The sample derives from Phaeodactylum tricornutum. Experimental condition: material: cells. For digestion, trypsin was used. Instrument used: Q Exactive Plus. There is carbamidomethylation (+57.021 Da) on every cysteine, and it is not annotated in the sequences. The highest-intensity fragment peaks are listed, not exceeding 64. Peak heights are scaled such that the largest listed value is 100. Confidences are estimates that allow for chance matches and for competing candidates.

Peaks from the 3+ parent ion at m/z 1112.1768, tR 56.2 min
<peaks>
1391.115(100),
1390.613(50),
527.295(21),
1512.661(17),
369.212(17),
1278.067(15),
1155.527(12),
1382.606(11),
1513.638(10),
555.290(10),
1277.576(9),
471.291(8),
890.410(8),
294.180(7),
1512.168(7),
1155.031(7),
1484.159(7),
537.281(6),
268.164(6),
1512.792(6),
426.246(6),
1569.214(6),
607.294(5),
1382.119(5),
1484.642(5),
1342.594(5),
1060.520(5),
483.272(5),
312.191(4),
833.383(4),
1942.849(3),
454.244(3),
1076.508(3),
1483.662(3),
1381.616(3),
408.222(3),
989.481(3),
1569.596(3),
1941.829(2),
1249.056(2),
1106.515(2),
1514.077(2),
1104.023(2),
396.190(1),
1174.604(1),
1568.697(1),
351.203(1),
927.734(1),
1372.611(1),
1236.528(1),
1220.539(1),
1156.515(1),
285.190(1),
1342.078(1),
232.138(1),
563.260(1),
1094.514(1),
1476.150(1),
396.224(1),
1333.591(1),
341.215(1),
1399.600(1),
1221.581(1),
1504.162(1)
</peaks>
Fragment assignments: 232.138 [y2 +GR]; 607.294 [y5 +NNF]; 833.383 [y7 +PE]; 890.410 [y8 +G]; 989.481 [y9 +V]; 1076.508 [y10 +S]; 1236.528 [y11 +C]; 1399.600 [y12 +Y]; 1941.829 [y17]; 1106.515 [y19 2+ +NR]; 1155.031 [y20 2+ +P]; 1220.539 [y21 2+ +M]; 1249.056 [y22 2+ +G]; 1277.576 [y23 2+ +G]; 1342.078 [y24 2+ +E]; 1390.613 [y25 2+ +P]; 1483.662 [y26 2+ +W]; 1512.168 [y27 2+ +G]; 1568.697 [y28 2+ +L]; 312.191 [b3 +TPL]; 369.212 [b4 +G]; 555.290 [b5 +W]; 1381.616 [y12-H2O]; 1382.606 [y12-NH3]; 1333.591 [y24-NH3 2+]; 1382.119 [y25-NH3 2+]; 294.180 [b3-H2O]; 351.203 [b4-H2O]; 537.281 [b5-H2O]; 341.215 [a4]; 527.295 [a5]; 268.164 [int PLG]; 454.244 [int PLGW]; 1155.527 [y20 2+ 13C]; 1278.067 [y23 2+ 13C]; 1391.115 [y25 2+ 13C]; 1484.159 [y26 2+ 13C]; 1512.661 [y27 2+ 13C]
Peptide call: TPLGWPEGGMPNRPQGPYYCSVGPENNFGR
Est. probability: 99%
Lower-ranked matches: none
Modified residues: only the fixed ones
Molecular formula: C147H212N42O44S2
Theoretical neutral mass: 3333.5084 Da
Mass error: +0.1 ppm
Share of listed intensity explained: 81%
Bonds covered: 19 of 29
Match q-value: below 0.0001
Protein: Glutamine synthetase (PTTT1_LOCUS15412, A0A8J9X178)
Observed mass: 3333.509 Da
Stretches of unproven order: T1-P2, N12-R13, P14-Y18, P24-E25, N26-F28, G29-R30